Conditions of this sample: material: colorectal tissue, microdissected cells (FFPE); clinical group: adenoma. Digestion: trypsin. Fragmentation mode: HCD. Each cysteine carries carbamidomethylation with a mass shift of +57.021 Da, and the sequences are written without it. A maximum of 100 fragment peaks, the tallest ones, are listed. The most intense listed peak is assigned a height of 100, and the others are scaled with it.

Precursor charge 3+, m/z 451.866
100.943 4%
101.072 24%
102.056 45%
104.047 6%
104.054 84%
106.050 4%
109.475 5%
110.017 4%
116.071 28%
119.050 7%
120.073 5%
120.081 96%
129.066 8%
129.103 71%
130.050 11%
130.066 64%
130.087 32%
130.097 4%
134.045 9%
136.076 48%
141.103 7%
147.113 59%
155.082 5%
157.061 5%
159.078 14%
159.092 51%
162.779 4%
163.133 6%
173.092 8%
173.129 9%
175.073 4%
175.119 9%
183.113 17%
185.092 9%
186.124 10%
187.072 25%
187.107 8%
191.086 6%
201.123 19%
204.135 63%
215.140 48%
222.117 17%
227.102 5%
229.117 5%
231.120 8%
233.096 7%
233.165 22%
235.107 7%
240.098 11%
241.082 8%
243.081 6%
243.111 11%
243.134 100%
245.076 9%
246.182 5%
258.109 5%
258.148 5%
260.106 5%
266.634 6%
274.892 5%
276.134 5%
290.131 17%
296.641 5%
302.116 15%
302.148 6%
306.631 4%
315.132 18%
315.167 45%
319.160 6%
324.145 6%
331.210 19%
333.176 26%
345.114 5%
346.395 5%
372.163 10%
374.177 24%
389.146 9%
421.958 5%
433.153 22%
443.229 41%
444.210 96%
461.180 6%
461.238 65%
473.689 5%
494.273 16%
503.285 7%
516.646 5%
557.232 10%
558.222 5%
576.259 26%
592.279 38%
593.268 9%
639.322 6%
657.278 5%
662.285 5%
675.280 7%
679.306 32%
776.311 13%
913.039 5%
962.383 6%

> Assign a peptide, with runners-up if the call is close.
IEMWDSMQEGK (prob. 99%)

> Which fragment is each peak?
mz,ion
101.072,imm. Q
102.056,imm. E
104.054,imm. M
129.103,y1-H2O
130.087,y1-NH3
147.113,y1
159.078,int(EG-CO)
159.092,imm. W
186.124,y2-H2O
187.072,int(EG)
187.107,y2-NH3
204.135,y2
215.140,a2
222.117,y4-H2O^2+
231.120,y4^2+
240.098,int(QE-H2O)
243.134,b2
258.109,int(QE)
260.106,int(MQ)
296.641,y5^2+
302.116,int(WD)
315.132,int(QEG)
315.167,y3-H2O
333.176,y3
374.177,b3
389.146,int(WDS)
433.153,int(MWD)
443.229,y4-H2O
444.210,y4-NH3
461.238,y4
592.279,y5
657.278,b5-H2O
662.285,y6-NH3
675.280,b5
679.306,y6
776.311,y7-H2O

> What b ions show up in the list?
b2, b3 and b5.

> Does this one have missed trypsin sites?
No missed cleavages.